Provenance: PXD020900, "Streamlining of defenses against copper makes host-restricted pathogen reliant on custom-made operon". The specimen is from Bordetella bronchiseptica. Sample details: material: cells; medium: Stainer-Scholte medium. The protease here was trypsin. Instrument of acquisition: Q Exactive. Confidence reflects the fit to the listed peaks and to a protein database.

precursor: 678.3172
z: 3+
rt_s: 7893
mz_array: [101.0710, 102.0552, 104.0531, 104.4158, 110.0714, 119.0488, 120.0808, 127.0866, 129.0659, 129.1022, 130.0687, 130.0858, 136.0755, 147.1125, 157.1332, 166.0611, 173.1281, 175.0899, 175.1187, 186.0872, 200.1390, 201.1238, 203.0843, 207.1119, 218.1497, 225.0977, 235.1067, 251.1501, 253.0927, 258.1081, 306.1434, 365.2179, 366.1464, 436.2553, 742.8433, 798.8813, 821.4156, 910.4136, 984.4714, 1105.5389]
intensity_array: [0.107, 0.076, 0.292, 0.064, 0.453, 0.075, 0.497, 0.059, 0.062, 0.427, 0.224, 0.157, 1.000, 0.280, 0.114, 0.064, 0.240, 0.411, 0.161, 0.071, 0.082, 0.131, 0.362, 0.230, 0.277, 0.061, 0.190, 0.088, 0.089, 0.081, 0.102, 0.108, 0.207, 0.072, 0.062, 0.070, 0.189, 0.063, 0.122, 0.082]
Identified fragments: 147.1125 = y1 | 218.1497 = y2 | 365.2179 = y3 | 436.2553 = y4 | 821.4156 = y9 | 984.4714 = y10 | 798.8813 = y16++ | 203.0843 = b2 | 366.1464 = b3 | 129.1022 = y1-H2O | 130.0858 = y1-NH3 | 200.1390 = y2-H2O | 201.1238 = y2-NH3 | 175.0899 = a2 | 101.0710 = internal GA-CO | 129.0659 = internal GA | 186.0872 = internal GAG | 207.1119 = internal AY-CO | 225.0977 = internal SH | 235.1067 = internal AY | 258.1081 = internal GAE | 306.1434 = internal AYA | 102.0552 = imm E | 104.0531 = imm M | 110.0714 = imm H | 120.0808 = imm F | 136.0755 = imm Y
Best candidate: MAYALSTSSHYGAGAEAFAK
How sure: very likely
Molecular formula: C90H133N23O29S
Error: -3.1 ppm
Bond coverage: 9 of 19
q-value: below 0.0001
Protein match: ABC transporter, substrate-binding protein, family 7 domain protein (L490_3274, A0ABR4RHN0)
Protein positions: 30-49
Species: Bordetella bronchiseptica
Stretches of unproven order: M1-A2, L5-H10, G12-E16